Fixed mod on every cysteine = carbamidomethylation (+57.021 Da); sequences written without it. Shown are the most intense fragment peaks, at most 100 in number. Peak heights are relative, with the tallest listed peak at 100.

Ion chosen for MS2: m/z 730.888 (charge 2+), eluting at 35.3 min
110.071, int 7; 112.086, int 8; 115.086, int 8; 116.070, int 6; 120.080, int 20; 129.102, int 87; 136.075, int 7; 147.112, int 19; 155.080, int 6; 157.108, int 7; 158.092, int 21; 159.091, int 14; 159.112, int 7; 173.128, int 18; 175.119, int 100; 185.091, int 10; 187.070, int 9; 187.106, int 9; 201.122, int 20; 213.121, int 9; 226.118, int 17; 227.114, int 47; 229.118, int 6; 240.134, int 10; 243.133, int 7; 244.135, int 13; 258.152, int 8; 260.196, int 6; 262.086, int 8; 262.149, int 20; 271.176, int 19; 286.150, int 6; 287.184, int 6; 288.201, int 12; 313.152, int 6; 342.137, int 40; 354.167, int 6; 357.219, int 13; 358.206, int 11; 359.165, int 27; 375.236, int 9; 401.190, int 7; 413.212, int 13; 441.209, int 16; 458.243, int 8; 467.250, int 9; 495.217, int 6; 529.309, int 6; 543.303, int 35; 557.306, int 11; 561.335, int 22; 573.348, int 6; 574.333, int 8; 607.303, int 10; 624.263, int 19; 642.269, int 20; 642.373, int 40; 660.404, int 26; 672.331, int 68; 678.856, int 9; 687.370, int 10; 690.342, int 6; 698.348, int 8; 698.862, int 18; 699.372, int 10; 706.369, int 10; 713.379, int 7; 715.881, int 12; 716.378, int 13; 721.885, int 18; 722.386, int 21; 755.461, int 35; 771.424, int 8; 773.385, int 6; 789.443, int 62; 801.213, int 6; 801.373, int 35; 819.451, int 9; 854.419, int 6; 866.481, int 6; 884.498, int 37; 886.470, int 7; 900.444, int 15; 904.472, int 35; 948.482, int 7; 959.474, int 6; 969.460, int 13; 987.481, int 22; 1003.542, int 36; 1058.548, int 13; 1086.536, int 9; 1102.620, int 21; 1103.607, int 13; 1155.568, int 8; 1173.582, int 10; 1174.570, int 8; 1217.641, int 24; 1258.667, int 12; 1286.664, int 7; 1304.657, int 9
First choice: SRDVVDEVSVSLR
Assignment confidence: high
Formula: C60H105N19O23; Share of listed intensity explained: 59%; Observed mass: 1459.761 Da
Annotation:
* 112.09 = Imm-R-17
* 157.11 = y1-18
* 158.09 = y1-17
* 159.11 = internal VS-28
* 173.13 = internal SL-28
* 175.12 = y1
* 187.11 = internal VS
* 201.12 = internal SL
* 227.11 = b2-17
* 229.12 = internal EV
* 271.18 = y2-17
* 288.20 = y2
* 342.14 = b3-17
* 357.22 = y3-18
* 358.21 = y3-17
* 359.17 = b3
* 375.24 = y3
* 401.19 = b7^2
* 441.21 = b4-17
* 458.24 = b4
* 529.31 = a5
* 543.30 = y10-17^2
* 557.31 = b5
* 561.34 = y5
* 660.40 = y6
* 672.33 = b6
* 678.86 = y12-17^2
* 687.37 = y12^2
* 721.89 = p-18^2
* 722.39 = p-17^2
* 771.42 = y7-18
* 789.44 = y7
* 801.37 = b7
* 886.47 = y8-18
* 900.44 = b8
* 904.47 = y8
* 959.47 = a9
* 969.46 = b9-18
* 987.48 = b9
* 1003.54 = y9
* 1058.55 = a10
* 1086.54 = b10
* 1102.62 = y10
* 1155.57 = b11-18
* 1173.58 = b11
* 1217.64 = y11
* 1258.67 = a12
* 1286.66 = b12

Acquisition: Sample conditions: run type: standard. The data were collected using HCD fragmentation. Sample: chemically synthesised peptides.